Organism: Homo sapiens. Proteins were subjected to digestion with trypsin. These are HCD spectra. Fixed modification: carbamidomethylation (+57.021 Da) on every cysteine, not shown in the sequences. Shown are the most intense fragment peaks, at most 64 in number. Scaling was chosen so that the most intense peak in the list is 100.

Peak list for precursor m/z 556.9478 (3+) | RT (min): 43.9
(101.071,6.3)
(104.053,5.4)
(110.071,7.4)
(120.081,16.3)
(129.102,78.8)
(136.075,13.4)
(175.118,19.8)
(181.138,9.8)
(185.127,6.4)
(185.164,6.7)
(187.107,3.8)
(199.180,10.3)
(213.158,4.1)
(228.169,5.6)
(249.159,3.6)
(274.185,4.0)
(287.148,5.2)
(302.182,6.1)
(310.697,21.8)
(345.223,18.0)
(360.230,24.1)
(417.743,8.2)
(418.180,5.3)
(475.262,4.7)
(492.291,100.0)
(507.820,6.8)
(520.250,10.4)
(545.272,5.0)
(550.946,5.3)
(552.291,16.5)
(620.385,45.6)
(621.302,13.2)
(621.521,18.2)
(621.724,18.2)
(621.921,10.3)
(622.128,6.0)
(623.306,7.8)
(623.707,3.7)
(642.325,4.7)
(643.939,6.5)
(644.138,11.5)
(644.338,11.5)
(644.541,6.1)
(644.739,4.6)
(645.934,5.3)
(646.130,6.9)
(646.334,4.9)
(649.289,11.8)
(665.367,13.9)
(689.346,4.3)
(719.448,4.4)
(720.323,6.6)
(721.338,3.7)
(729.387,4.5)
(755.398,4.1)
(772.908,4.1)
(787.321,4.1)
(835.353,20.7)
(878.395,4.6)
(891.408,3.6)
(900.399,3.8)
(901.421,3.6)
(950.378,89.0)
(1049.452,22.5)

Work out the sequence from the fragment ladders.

The precursor at m/z 556.9478, charge 3+, has a neutral mass of 1667.822 Da.

We read the y series from the C-terminus, starting from water plus a proton (19.018):
y1 175.118: +156.100 = R
y2 274.185: +99.067 = V
y3 345.223: +71.038 = A
y4 492.291: +147.068 = F
y5 620.385: +128.094 = K
y6 719.448: +99.063 = V
Mass difference, last y ion to MH+: 949.38 = an unread stretch

b ladder (N-terminus first), start = proton (1.007):
b(n) 520.250: +519.243 = an unread stretch
b(n) 649.289: +129.039 = E
b(n) 720.323: +71.034 = A
b(n) 835.353: +115.030 = D
b(n) 950.378: +115.025 = D
b(n) 1049.452: +99.074 = V

Together the steps give [gap 519.243]EADDVKFAVR, with each open stretch written as its mass.

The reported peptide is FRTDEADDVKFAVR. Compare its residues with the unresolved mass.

Gap 519.243 -> FRTD (519.244)
Its calculated mass is 1667.827 Da, and the precursor gives 1667.822.

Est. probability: 99%
Peak identities: 120.08 is F immonium, 175.12 is y1+, 228.17 is internal-VK, 274.19 is y2+, 287.15 is b2-NH3+, 302.18 is y5-NH3++, 310.70 is y5++, 345.22 is y3+, 360.23 is y6++, 417.74 is y7++, 418.18 is b7++, 475.26 is y8++, 492.29 is y4+, 520.25 is b4+, 550.95 is parent-H2O+++, 620.39 is y5+, 649.29 is b5+, 719.45 is y6+, 720.32 is b6+, 835.35 is b7+, 950.38 is b8+, 1049.45 is b9+